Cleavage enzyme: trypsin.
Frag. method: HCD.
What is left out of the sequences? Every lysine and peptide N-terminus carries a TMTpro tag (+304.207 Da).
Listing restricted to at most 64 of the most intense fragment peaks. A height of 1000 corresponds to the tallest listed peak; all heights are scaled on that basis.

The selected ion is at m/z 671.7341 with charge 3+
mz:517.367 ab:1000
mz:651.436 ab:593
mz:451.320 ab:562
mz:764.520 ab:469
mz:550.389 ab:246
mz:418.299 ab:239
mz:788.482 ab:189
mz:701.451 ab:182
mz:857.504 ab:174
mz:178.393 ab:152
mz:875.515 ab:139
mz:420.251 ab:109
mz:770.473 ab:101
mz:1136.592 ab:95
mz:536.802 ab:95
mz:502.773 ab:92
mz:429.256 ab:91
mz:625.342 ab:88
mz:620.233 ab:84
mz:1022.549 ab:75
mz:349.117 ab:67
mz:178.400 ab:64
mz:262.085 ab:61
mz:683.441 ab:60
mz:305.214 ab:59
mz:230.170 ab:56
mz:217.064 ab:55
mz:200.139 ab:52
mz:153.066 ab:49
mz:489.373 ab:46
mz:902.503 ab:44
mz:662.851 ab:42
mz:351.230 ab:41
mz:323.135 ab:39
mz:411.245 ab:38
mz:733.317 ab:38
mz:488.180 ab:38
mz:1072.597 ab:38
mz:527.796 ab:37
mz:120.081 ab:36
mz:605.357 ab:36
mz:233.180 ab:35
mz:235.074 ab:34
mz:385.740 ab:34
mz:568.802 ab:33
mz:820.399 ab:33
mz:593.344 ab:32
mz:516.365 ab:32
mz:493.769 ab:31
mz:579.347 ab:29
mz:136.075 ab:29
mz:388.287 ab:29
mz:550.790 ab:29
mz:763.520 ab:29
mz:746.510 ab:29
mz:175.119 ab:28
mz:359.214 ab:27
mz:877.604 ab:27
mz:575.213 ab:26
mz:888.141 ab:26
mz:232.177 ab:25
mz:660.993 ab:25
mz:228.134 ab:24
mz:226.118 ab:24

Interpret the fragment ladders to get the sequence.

Since the precursor at m/z 671.7341 has charge 3+, its neutral mass is 2012.180 Da.

y series (read from the C-terminus; start 19.018, water plus a proton):
y1 451.320: +432.302 = K(+304.21)
y2 550.389: +99.069 = V
y3 651.436: +101.047 = T
y4 764.520: +113.084 = L/I
y5 877.604: +113.084 = L/I
Spacing between the final y ion and MH+: 1135.58 = a gap that this step does not resolve

b series, read from the N-terminus, beginning at a proton (1.007):
b1 418.299: +417.292 = L/I with the terminal +304.21
b2 517.367: +99.068 = V
b4 701.451: +184.084 = a gap that fits P + S (order open)
b5 788.482: +87.031 = S
b6 875.515: +87.033 = S
b7 1022.549: +147.034 = M(+15.99)
b8 1136.592: +114.043 = N

Together the steps give LV{184.084}SSM(ox)NLLTVK, with each open stretch written as its mass. Each L may be isoleucine.

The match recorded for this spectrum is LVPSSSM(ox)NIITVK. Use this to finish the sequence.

PS weighs 184.085, for the gap of 184.084.
Its calculated mass is 2012.184 Da, and the precursor gives 2012.180.

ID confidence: confident, 99%
Interpreted peaks:
451.320  y1
550.389  y2
651.436  y3
764.520  y4
877.604  y5
418.299  b1
517.367  b2
701.451  b4
788.482  b5
875.515  b6
1022.549  b7
1136.592  b8
746.510  y4-H2O
683.441  b4-H2O
770.473  b5-H2O
857.504  b6-H2O
1072.597  b8-CH4SO
489.373  a2
200.139  NI-CO internal
217.064  SM(ox)-H2O internal
228.134  NI internal
235.074  SM(ox) internal
262.085  M(ox)N internal
349.117  SM(ox)N internal
620.233  PSSSM(ox)N internal
305.214  whole tag